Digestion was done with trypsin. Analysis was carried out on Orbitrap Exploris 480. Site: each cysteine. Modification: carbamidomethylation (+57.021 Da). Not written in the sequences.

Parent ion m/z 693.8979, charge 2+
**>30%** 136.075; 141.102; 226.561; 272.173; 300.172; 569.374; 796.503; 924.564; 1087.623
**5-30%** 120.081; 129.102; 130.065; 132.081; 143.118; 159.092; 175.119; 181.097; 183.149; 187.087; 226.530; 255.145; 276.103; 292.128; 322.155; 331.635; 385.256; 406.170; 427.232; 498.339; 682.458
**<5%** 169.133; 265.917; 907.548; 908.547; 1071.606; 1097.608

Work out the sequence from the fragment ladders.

Precursor m/z = 693.8979, charge = 2+, neutral mass = 1385.781 Da.

y series | from C-terminus | start H2O + H+ (19.018):
y1 175.119: +156.101 = R
y2 272.173: +97.054 = P
y3 385.256: +113.083 = L/I
y4 498.339: +113.083 = L/I
y5 569.374: +71.035 = A
y6 682.458: +113.084 = L/I
y7 796.503: +114.045 = N
y8 924.564: +128.061 = Q
y9 1087.623: +163.059 = Y
Between the last y ion and the whole peptide (MH+): 299.17 = a gap (could be L/I + W, in either order)

Reading, N- to C-terminus: [299.17 Da]YQNLALLPR (unresolved stretches are given as masses). L is written for L/I.

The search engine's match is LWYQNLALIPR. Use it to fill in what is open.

LW weighs 299.163, for the gap of 299.17.
Peptide mass: 1385.782 Da (calculated).

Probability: 0.99
Peak identities:
136.075 Imm-Y
159.092 Imm-W
175.119 y1
255.145 y2-NH3
272.173 y2
292.128 internal YQ
300.172 b2
385.256 y3
406.170 internal YQN
427.232 internal QNLA
498.339 y4
569.374 y5
682.458 y6
796.503 y7
907.548 y8-NH3
908.547 y8-NH3 isotope
924.564 y8
1087.623 y9
1097.608 b9-H2O